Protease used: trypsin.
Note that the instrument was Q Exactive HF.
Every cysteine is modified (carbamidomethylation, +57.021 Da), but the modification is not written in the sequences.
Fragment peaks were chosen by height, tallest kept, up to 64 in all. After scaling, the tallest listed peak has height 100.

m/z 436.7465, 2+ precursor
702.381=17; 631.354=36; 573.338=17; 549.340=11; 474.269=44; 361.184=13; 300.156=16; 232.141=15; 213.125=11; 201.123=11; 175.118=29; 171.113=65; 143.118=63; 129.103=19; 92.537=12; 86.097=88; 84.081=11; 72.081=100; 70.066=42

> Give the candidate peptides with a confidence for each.
VAEVLEGR (prob. 99%)

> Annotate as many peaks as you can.
175.12 -> y1; 232.14 -> y2; 361.18 -> y3; 474.27 -> y4; 573.34 -> y5; 702.38 -> y6; 171.11 -> b2; 300.16 -> b3; 143.12 -> a2; 72.08 -> imm(V); 86.10 -> imm(L/I)

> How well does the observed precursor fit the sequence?
Since the calculated m/z is 436.7454, the error works out to +2.4 ppm.

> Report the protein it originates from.
Aldehyde dehydrogenase family protein (NMQ05_07540, A0ACD4BA04, Microbacterium maritypicum), residues 78 to 85 (other genes whose proteins hold it: 2).